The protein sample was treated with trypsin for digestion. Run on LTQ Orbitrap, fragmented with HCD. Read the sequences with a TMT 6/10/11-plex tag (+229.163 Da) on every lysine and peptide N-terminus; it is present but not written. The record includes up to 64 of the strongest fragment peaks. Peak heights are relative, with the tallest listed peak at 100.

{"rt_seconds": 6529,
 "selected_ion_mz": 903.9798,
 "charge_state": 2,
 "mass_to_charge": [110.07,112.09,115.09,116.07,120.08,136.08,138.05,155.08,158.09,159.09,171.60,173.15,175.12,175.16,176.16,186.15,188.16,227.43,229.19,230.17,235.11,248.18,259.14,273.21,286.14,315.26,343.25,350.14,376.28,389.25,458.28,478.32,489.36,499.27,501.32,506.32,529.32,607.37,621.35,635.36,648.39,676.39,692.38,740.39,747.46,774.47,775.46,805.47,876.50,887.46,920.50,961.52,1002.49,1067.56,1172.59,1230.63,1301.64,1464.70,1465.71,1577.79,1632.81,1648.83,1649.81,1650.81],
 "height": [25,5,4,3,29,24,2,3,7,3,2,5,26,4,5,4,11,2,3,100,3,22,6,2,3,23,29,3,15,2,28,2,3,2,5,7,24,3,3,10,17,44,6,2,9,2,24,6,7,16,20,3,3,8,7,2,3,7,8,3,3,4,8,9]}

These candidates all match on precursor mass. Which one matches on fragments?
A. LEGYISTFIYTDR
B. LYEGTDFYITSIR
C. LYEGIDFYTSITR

C: LYEGIDFYTSITR. Compare the matched b and y ions: 8 for A, 9 for B and 16 for C.

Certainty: near certain, 99%
Peaks accounted for: 175.12 is y1, 389.25 is y3, 740.39 is y6, 887.46 is y7, 1002.49 is y8, 1172.59 is y10, 1301.64 is y11, 1464.70 is y12, 343.25 is b1, 506.32 is b2, 635.36 is b3, 692.38 is b4, 805.47 is b5, 920.50 is b6, 1067.56 is b7, 1230.63 is b8, 158.09 is y1-NH3, 259.14 is y2-NH3, 315.26 is a1, 478.32 is a2, 607.37 is a3, 286.14 is int GID, 350.14 is int YEG, 112.09 is imm. R-NH3, 120.08 is imm. F, 136.08 is imm. Y, 230.17 is whole tag, 1465.71 is y12 isotope